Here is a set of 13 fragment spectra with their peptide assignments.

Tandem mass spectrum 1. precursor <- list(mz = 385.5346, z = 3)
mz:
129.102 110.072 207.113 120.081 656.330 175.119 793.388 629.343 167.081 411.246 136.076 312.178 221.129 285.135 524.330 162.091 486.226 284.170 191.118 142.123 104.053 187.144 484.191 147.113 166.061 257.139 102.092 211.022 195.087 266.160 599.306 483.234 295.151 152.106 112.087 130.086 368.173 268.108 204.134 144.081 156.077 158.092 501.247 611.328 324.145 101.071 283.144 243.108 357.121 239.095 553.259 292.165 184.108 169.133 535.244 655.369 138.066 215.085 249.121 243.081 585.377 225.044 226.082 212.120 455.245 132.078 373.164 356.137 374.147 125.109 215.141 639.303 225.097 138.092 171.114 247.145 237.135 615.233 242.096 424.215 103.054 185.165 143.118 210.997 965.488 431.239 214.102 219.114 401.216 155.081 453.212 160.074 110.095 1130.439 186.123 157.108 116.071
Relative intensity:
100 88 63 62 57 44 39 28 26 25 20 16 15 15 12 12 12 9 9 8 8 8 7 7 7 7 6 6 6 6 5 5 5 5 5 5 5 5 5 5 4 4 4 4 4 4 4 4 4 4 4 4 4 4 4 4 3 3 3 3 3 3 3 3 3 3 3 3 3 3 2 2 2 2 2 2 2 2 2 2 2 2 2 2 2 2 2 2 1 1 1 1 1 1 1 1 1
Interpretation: LTFHGIC[+71.0371]HR
Confidence in the match: strong
Peak labels:
mz,ion
175.119,y1
312.178,y2
486.226,y3
599.306,y4
656.330,y5
793.388,y6
215.141,b2
157.108,y1-H2O
158.092,y1-NH3
295.151,y2-NH3
639.303,y5-NH3
187.144,a2
110.072,immonium H
112.087,immonium R-NH3
120.081,immonium F

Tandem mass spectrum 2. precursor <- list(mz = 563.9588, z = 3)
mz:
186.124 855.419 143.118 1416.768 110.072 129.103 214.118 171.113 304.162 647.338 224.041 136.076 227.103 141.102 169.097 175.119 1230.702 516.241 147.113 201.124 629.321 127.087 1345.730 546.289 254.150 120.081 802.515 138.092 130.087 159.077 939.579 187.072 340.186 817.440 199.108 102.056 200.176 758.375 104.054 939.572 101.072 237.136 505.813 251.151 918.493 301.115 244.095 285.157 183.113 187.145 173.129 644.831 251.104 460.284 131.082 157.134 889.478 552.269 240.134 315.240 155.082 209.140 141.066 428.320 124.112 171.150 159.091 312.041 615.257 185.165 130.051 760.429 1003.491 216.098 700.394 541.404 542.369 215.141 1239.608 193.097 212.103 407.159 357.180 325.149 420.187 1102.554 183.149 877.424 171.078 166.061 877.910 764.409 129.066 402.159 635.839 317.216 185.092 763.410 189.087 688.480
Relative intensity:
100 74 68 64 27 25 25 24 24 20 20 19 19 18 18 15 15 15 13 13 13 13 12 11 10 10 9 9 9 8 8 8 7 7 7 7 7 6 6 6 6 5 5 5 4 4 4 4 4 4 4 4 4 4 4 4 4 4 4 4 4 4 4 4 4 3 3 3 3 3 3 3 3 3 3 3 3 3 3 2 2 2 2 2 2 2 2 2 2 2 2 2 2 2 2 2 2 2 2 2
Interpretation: GLEGVTSQTGLTGGDAVK
Confidence in the match: very strong
Peak labels:
mz,ion
147.113,y1
317.216,y3
546.289,y6
647.338,y7
760.429,y8
817.440,y9
918.493,y10
171.113,b2
357.180,b4
129.103,y1-H2O
130.087,y1-NH3
629.321,y7-H2O
855.419,b9-H2O
143.118,a2
216.098,int TGG
244.095,int GDA
301.115,int GGDA
101.072,immonium Q
102.056,immonium E

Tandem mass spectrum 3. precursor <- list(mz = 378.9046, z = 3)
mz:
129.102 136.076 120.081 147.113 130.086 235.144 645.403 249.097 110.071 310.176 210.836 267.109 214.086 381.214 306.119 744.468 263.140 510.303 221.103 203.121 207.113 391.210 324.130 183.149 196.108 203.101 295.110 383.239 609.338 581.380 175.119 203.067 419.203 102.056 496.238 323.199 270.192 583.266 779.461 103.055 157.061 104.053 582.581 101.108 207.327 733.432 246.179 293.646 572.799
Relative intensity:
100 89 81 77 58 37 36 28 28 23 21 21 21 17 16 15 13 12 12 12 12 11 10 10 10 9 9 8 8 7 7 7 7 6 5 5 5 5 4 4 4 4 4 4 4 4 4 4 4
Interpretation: KVYVSARALK
Confidence in the match: strong
Peak labels:
mz,ion
147.113,y1
645.403,y6
323.199,y6++
744.468,y7
129.102,y1-H2O
130.086,y1-NH3
101.108,a1
136.076,immonium Y

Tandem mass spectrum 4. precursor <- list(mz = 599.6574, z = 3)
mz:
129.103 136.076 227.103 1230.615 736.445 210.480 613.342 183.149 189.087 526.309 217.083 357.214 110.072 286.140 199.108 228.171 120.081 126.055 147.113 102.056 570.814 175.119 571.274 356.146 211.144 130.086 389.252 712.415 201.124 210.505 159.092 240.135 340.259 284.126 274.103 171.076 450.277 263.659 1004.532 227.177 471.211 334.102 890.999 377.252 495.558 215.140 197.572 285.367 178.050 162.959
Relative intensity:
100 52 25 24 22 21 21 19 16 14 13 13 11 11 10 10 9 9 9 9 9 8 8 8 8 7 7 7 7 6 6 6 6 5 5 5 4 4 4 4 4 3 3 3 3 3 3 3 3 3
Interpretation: VKEPLPEEYVYFRK
Confidence in the match: very strong
Peak labels:
mz,ion
147.113,y1
613.342,y4
712.415,y5
1230.615,y9
228.171,b2
357.214,b3
129.103,y1-H2O
130.086,y1-NH3
211.144,b2-NH3
356.146,int PEE
102.056,immonium E
120.081,immonium F
136.076,immonium Y

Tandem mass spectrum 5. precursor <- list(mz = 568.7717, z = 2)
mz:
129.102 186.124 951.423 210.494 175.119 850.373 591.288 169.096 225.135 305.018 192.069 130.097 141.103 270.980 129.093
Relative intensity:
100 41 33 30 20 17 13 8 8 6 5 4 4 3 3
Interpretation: GKTGSDLGMDR
Confidence in the match: strong
Peak labels:
mz,ion
175.119,y1
591.288,y5
850.373,y8
951.423,y9
186.124,b2
169.096,b2-NH3

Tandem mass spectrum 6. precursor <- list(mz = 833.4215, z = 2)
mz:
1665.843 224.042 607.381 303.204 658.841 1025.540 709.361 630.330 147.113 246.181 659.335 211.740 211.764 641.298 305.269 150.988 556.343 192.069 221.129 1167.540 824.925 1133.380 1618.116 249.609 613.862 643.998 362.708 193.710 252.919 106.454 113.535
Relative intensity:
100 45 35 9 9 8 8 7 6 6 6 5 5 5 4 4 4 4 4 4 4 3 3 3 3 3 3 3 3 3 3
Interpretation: TFTGPHGGGGPGSGPVGVK
Confidence in the match: very strong
Peak labels:
mz,ion
147.113,y1
246.181,y2
303.204,y3
556.343,y6
1025.540,y13
630.330,y15++
658.841,y16++
709.361,y17++
641.298,b6
1167.540,b14
221.129,a2
1665.843,parent

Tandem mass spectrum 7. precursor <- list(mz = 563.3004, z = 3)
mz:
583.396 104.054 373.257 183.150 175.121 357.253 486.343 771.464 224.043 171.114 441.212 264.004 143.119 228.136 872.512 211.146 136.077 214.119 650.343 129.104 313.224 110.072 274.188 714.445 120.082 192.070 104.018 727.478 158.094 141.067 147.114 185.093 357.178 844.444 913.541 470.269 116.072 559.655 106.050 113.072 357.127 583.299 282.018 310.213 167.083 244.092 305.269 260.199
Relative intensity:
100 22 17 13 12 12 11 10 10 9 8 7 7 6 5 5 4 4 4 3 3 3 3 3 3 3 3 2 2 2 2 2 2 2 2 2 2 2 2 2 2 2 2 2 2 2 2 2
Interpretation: LGGLEGGMTTGMPIVVR
Confidence in the match: very strong
Peak labels:
mz,ion
175.121,y1
274.188,y2
373.257,y3
486.343,y4
583.396,y5
714.445,y6
771.464,y7
872.512,y8
171.114,b2
228.136,b3
470.269,b5
158.094,y1-NH3
143.119,a2
183.150,int PI-CO
211.146,int PI
310.213,int PIV
357.178,int GGLE
104.054,immonium M

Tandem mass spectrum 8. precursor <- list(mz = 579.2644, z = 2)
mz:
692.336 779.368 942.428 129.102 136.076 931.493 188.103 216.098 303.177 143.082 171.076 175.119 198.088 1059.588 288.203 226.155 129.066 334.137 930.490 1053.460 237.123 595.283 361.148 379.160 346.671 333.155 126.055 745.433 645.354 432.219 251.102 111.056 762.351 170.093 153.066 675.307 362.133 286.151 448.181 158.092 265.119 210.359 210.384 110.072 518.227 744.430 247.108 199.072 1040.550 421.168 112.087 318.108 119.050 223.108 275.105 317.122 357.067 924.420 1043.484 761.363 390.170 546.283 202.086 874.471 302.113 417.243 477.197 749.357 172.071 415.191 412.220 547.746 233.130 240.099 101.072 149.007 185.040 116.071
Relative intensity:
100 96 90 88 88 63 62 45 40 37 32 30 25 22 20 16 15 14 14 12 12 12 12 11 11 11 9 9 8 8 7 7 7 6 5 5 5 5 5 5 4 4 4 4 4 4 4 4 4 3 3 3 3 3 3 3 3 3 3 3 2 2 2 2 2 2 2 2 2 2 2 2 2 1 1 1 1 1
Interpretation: NTYSPYEQR
Confidence in the match: very strong
Peak labels:
mz,ion
175.119,y1
303.177,y2
432.219,y3
595.283,y4
692.336,y5
346.671,y5++
779.368,y6
942.428,y7
1043.484,y8
216.098,b2
379.160,b3
158.092,y1-NH3
286.151,y2-NH3
415.191,y3-NH3
675.307,y5-NH3
761.363,y6-H2O
924.420,y7-H2O
198.088,b2-H2O
199.072,b2-NH3
361.148,b3-H2O
362.133,b3-NH3
448.181,b4-H2O
188.103,a2
223.108,int YS-CO
237.123,int TY-CO
247.108,int TY-H2O
251.102,int YS
265.119,int TY
421.168,int YEQ
477.197,int SPYE
518.227,int PYEQ
101.072,immonium Q
112.087,immonium R-NH3
136.076,immonium Y

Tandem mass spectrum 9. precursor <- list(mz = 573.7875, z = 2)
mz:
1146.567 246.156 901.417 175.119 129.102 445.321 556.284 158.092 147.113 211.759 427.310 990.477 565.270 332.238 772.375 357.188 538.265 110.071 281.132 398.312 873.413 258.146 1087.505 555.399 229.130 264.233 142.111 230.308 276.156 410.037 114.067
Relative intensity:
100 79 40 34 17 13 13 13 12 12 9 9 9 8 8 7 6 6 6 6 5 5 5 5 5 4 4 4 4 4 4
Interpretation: RAEQC[+71.0371]IEAR
Confidence in the match: strong
Peak labels:
mz,ion
175.119,y1
246.156,y2
990.477,y8
357.188,b3
772.375,b6
901.417,b7
158.092,y1-NH3
229.130,y2-NH3
565.270,parent-NH3++
1146.567,parent

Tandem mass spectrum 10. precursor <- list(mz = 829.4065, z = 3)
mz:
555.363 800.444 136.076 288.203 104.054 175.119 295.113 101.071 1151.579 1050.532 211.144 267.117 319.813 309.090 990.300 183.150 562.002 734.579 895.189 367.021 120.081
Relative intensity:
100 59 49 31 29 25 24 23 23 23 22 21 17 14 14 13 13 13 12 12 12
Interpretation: M[Oxidation]YVLQQLEDAQTSYNMPAVLR
Confidence in the match: strong
Peak labels:
mz,ion
175.119,y1
288.203,y2
555.363,y5
800.444,y7
1050.532,y9
1151.579,y10
101.071,immonium Q
104.054,immonium M
136.076,immonium Y

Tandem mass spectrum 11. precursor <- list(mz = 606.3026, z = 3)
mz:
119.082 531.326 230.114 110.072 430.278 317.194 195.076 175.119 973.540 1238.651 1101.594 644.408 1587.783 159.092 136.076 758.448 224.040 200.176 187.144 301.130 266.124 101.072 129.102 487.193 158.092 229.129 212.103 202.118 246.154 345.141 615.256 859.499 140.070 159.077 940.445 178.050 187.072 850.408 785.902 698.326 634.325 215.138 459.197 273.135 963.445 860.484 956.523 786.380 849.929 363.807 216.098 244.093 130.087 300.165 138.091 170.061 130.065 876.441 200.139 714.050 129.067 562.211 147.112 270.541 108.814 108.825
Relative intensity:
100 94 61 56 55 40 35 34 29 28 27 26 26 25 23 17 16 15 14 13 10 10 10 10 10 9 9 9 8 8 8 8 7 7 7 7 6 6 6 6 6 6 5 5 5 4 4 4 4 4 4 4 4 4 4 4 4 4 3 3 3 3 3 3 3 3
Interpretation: TQDAYHQNTNLTIAAR
Confidence in the match: very strong
Peak labels:
mz,ion
175.119,y1
246.154,y2
317.194,y3
430.278,y4
531.326,y5
644.408,y6
758.448,y7
859.499,y8
973.540,y9
1101.594,y10
1238.651,y11
1587.783,y14
230.114,b2
345.141,b3
786.380,b14++
158.092,y1-NH3
229.129,y2-NH3
300.165,y3-NH3
956.523,y9-NH3
212.103,b2-H2O
562.211,b5-NH3
202.118,a2
159.077,int DA-CO
187.072,int DA
187.144,int LT-CO
215.138,int LT
216.098,int NT
244.093,int QD
266.124,int HQ
273.135,int YH-CO
301.130,int YH
487.193,int DAYH
101.072,immonium Q
110.072,immonium H
136.076,immonium Y

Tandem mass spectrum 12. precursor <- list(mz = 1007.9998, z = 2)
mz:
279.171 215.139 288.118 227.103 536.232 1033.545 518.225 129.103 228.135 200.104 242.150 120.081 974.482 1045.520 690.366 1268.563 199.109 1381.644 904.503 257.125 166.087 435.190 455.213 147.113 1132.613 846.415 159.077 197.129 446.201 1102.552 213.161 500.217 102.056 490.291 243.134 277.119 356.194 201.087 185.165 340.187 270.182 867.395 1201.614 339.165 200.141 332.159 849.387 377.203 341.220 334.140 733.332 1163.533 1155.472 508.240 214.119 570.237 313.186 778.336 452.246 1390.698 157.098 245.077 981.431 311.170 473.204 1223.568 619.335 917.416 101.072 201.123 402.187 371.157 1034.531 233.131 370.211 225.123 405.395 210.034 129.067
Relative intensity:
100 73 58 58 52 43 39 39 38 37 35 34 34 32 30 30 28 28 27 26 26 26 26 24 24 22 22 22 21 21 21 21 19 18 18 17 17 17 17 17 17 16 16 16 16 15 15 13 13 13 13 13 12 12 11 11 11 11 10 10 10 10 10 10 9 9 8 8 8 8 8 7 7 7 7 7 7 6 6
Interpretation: TGEFTPYANC[+71.0371]ILQAGVLF
Confidence in the match: strong
Peak labels:
mz,ion
166.087,y1
279.171,y2
159.077,b2
288.118,b3
435.190,b4
536.232,b5
867.395,b8
981.431,b9
1155.472,b10
1268.563,b11
1381.644,b12
518.225,b5-H2O
778.336,b7-H2O
849.387,b8-H2O
508.240,a5
228.135,int AGV
257.125,int QAG
270.182,int GVL
313.186,int LQA
332.159,int PYA
334.140,int GEF
341.220,int AGVL
356.194,int QAGV
370.211,int LQAG
446.201,int PYAN
733.332,int PYANC[+71.0371]I
101.072,immonium Q
102.056,immonium E
120.081,immonium F

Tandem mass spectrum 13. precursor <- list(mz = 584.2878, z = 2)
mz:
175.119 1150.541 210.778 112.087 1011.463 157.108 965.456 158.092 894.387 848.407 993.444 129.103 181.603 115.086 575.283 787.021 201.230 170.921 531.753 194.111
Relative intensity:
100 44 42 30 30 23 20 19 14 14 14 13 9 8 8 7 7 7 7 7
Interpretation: RYTC[+71.0371]QNGVR
Confidence in the match: strong
Peak labels:
mz,ion
175.119,y1
848.407,y7
1011.463,y8
894.387,b7
993.444,b8
157.108,y1-H2O
158.092,y1-NH3
965.456,a8
575.283,parent-H2O++
112.087,immonium R-NH3

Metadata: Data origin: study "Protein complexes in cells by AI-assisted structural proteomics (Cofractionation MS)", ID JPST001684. The material is from Bacillus subtilis subsp. subtilis str. 168. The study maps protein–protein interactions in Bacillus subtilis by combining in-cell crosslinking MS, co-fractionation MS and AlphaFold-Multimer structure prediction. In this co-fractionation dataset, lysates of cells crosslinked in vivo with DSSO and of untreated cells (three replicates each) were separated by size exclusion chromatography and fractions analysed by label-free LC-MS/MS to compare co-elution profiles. Digestion: trypsin. The data come from Q Exactive.